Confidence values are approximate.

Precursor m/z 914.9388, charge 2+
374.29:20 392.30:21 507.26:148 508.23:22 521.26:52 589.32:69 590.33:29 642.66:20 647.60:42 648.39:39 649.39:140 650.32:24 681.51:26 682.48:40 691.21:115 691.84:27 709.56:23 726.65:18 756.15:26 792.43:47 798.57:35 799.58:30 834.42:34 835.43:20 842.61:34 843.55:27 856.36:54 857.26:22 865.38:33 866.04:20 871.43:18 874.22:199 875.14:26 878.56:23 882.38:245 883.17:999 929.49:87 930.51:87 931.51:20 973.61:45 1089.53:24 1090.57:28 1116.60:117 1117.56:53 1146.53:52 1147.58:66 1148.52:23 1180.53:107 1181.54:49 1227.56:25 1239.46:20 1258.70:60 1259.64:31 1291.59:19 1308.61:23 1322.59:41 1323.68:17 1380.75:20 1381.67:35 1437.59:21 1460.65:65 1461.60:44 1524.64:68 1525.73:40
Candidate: (+304.21)-SEQPQVSM(+15.99)DTGSSR
Confidence in the match: probable, 90%
PTMs: an iTRAQ 8-plex tag on the N-terminus and oxidation on M8
Calculated mass: 1827.8576 Da
Intensity explained: 18%
Backbone bonds with an ion: 5 of 13
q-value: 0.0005
Observed mass: 1827.863 Da
Peak labels: 507.26 y(5); 649.39 b(3); 1180.53 y(11); 521.26 b(2); 1181.54 y(11)+i; 973.61 b(6); 1322.59 b(9); 650.32 b(3)+i; 1308.61 y(12); 508.23 y(5)+i; 392.30 b(1); 1437.59 y(13); 1291.59 y(12)-NH3; 1323.68 b(9)+i

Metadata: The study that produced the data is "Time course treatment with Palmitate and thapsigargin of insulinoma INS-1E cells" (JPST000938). Organism(s): Rattus rattus. Sample conditions: material: INS-1E insulinoma cells; strain: INS-1E. Protein cleavage by trypsin. Tandem mass spectra were obtained on LTQ Orbitrap Velos by means of CID fragmentation. Fragment masses are of low resolution, good to about 0.5 m/z.